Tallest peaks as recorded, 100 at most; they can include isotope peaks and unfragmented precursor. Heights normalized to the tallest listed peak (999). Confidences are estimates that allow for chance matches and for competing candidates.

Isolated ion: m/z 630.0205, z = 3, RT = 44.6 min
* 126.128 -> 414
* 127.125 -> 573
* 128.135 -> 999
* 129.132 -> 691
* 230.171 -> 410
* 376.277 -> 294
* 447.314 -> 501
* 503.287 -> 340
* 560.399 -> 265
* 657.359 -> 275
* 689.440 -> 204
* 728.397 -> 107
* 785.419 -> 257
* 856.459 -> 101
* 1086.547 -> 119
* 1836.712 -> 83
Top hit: (+229.16)-LC(+57.02)PGAGATEIELAK(+229.16)
Confidence: 0.99
Modified residues: a TMT 6/10/11-plex tag on the N-terminus, carbamidomethylation on C2 and a TMT 6/10/11-plex tag on K14
Theoretical neutral mass: 1887.0541 Da
Matched intensity: 99%
Protein's organism: Danio rerio
Assigned peaks:
128.135  reporter ion
129.132  reporter ion
127.125  reporter ion
447.314  y2
126.128  reporter ion
230.171  tag ion
503.287  b2
376.277  y1
657.359  b4
560.399  y3
785.419  b6
689.440  y4
1086.547  b9
728.397  b5
856.459  b7

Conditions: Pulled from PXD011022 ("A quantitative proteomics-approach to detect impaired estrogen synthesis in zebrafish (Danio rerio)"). Origin (species): Danio rerio. Zebrafish were exposed for 21 days to the aromatase inhibitor fadrozole at 0, 0.1, 1 and 10 µg/L in a fish short-term reproduction assay to link aromatase inhibition with reproductive effects. Liver and gonad proteomes of each sex were quantified by TMT-6plex, with the dose groups and replicates pooled into one multiplexed run per tissue. Sample details: material: testis; time: 21 days exposure. Digestion: trypsin. MS instrument: Q Exactive.